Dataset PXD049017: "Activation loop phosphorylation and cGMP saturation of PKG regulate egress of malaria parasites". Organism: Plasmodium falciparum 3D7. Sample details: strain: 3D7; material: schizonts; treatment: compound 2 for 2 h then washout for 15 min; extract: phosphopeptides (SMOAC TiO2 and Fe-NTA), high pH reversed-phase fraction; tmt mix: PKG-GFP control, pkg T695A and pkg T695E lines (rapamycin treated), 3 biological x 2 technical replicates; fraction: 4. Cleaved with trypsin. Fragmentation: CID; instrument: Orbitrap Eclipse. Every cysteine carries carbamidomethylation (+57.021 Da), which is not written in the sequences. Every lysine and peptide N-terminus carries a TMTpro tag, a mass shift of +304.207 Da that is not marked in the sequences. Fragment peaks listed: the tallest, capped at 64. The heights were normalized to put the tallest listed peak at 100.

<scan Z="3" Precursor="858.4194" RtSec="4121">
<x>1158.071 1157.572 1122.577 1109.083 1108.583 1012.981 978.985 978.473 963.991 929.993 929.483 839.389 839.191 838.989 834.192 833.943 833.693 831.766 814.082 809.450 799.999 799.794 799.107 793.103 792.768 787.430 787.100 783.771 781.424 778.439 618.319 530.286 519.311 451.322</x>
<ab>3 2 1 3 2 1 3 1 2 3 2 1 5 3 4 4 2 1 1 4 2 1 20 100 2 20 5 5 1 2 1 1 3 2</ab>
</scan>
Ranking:
1. VDEINMNNLS[+79.9663]RRES[+79.9663]K	probable, 90%
Modified residues: phosphorylation on S10 and phosphorylation on S14 | Bonds covered: 4 of 14 | From protein: Bromodomain protein, putative (PF3D7_1234100, Q8I581) | Location: 39-53 | Organism: Plasmodium falciparum | Observed mass: 2572.236 Da | Order not shown by the fragments: V1-D2, E3-S10, R11-E13
Fragment annotation: 451.32 y1 | 519.31 b2 | 530.29 y5++ | 618.32 y2 | 929.48 b13-H3PO4++ | 929.99 b13-H3PO4++ isotope | 978.47 b13++ | 978.99 y13-H3PO4++ | 1012.98 b14-H3PO4++